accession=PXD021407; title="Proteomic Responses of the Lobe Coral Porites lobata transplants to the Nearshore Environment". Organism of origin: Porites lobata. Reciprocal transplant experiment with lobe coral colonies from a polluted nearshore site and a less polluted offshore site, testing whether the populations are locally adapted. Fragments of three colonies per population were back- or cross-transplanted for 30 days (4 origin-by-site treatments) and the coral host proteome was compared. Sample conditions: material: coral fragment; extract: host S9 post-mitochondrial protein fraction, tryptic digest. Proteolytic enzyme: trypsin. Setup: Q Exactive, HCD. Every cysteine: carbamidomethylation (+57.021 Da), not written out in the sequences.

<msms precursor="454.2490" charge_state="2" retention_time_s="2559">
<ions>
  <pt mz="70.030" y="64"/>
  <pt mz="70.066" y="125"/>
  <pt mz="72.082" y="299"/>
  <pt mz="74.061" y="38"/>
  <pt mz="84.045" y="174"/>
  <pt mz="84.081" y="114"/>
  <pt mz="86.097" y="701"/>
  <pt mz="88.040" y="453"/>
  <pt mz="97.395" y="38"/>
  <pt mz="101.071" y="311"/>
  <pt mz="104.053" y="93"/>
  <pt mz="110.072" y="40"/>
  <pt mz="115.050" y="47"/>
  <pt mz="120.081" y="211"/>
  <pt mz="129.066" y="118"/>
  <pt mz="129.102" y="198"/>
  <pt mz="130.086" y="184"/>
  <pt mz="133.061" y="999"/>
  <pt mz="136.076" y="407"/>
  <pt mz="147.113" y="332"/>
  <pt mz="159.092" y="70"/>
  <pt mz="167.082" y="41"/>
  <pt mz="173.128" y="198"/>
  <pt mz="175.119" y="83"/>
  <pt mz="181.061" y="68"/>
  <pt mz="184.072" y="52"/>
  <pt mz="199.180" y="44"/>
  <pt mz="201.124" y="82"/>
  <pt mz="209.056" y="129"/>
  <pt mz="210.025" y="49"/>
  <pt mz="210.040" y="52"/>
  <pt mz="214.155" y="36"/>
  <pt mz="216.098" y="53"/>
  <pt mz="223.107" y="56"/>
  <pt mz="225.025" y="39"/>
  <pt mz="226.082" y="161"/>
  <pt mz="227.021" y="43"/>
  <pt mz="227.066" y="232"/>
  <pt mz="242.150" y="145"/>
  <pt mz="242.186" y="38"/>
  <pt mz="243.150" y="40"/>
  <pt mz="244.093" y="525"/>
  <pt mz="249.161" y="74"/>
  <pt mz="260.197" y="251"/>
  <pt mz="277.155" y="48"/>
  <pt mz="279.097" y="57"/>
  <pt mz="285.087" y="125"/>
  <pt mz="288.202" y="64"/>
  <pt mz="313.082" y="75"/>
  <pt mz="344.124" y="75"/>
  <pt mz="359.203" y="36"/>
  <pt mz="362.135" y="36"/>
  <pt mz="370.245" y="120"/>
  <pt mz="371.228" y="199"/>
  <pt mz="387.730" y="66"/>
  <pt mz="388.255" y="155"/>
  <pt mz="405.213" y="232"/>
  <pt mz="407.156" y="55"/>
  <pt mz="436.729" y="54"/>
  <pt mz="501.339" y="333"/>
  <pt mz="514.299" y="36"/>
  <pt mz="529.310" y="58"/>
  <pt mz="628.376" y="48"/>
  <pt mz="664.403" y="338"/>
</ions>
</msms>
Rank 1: DQYLQIK - confident
Error: +2.6 ppm | Share of listed intensity explained: 60% | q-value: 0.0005 | From protein: Sushi, von Willebrand factor type A, EGF and pentraxin domain-containing protein 1 (PLOB_00031177, A0ABN8MTQ9) | Neutral mass: 906.483 Da | Residues whose order the peaks leave open: D1-Q2
Peaks accounted for:
147.113: y1
260.197: y2
388.255: y3
501.339: y4
664.403: y5
244.093: b2
407.156: b3
129.102: y1-H2O
130.086: y1-NH3
242.186: y2-H2O
370.245: y3-H2O
371.228: y3-NH3
226.082: b2-H2O
227.066: b2-NH3
88.040: a1
216.098: a2
214.155: int(LQ-CO)
242.150: int(LQ)
249.161: int(YL-CO)
277.155: int(YL)
405.213: int(QYL)
84.045: imm. Q-NH3
84.081: imm. K-NH3
86.097: imm. L/I
101.071: imm. Q
136.076: imm. Y